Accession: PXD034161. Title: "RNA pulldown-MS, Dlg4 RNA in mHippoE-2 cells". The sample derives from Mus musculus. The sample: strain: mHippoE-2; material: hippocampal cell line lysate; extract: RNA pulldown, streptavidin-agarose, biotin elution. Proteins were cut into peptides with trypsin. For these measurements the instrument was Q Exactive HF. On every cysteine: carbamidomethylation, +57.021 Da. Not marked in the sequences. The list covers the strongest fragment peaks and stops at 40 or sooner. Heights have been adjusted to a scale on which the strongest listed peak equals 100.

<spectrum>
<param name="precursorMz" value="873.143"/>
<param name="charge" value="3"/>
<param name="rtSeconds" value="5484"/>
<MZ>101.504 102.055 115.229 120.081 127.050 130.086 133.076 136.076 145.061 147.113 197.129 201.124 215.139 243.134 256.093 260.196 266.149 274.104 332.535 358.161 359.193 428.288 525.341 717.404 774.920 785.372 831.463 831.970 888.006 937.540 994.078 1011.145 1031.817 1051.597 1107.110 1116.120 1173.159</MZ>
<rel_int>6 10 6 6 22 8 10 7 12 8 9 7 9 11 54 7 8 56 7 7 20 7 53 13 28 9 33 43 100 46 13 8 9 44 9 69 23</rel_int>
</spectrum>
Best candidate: GSEIEDLVLLDEEARPVNLPPALK
Estimated probability: 0.99
Chemical formula: C116H193N29O39 | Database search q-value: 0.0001 | Protein: CDKN2A-interacting protein (Cdkn2aip, Q8BI72) | Position in protein: 534-557 | Organism: Mus musculus | Precursor neutral mass: 2616.407 Da
Annotated peaks:
* 147.113 = y1 +K
* 260.196 = y2 +L
* 428.288 = y4 +PA
* 525.341 = y5 +P
* 717.404 = y13++
* 774.920 = y14++ +D
* 831.463 = y15++ +L
* 888.006 = y16++ +L
* 937.540 = y17++ +V
* 994.078 = y18++ +L
* 1051.597 = y19++ +D
* 1116.120 = y20++ +E
* 145.061 = b2 +GS
* 274.104 = b3 +E
* 130.086 = y1-NH3
* 1107.110 = y20-H2O++
* 127.050 = b2-H2O
* 256.093 = b3-H2O
* 197.129 = internal PV
* 215.139 = internal EI-CO
* 243.134 = internal EI
* 266.149 = internal PPA
* 358.161 = internal IED
* 102.055 = imm(E)
* 831.970 = y15++ isotope